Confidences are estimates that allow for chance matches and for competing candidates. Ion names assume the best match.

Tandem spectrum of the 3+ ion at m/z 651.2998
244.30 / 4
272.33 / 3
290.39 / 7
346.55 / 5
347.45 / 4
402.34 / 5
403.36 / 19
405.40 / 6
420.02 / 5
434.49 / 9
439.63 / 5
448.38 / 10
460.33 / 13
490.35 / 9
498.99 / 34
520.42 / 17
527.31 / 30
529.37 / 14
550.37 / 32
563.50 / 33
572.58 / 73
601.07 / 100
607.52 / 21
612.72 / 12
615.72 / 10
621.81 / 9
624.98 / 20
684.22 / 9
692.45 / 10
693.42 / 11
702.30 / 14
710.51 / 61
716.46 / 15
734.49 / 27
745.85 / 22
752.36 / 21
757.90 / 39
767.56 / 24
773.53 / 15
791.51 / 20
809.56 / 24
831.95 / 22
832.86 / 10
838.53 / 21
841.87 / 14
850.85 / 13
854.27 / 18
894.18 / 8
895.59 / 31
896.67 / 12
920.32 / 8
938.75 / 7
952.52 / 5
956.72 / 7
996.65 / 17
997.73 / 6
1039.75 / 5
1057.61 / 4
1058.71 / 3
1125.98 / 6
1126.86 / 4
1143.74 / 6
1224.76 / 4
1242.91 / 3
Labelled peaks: 572.58: y9++, 710.51: y5 or b6, 498.99: y8++, 563.50: y9-H2O++, 550.37: y4, 895.59: y7, 809.56: b7, 831.95: b14++, 838.53: y6, 791.51: b7-H2O, 403.36: y3, 996.65: y8, 520.42: b9-H2O++, 702.30: b12++, 529.37: b9++, 896.67: y7 isotope, 448.38: y7++, 692.45: b6-H2O or y5-H2O, 621.81: b11++ or y10++, 894.18: y15-H2O++, 290.39: y2, 956.72: b8, 405.40: b7++, 997.73: y8 isotope, 1143.74: y9, 420.02: y6++, 1057.61: b9, 272.33: y2-H2O, 1058.71: b9 isotope
Sequence: FSE[Carbamidomethyl]STTVFTGQC[Carbamidomethyl]FIDR
Probability: 0.45
Close rivals: [Carbamidomethyl]-FSESTTVFTGQC[Carbamidomethyl]FIDR (prob. 0.25)
Measured neutral mass: 1950.878 Da

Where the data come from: The biological material was derived from Homo sapiens. Experimental condition: strain: MDA-MB-231; material: cells; extract: avidin pulldown of biotinylated proteins. The proteins underwent trypsin digestion. Source instrument: LTQ Orbitrap Velos. Fragments were measured at unit resolution, so match them within 0.5 m/z.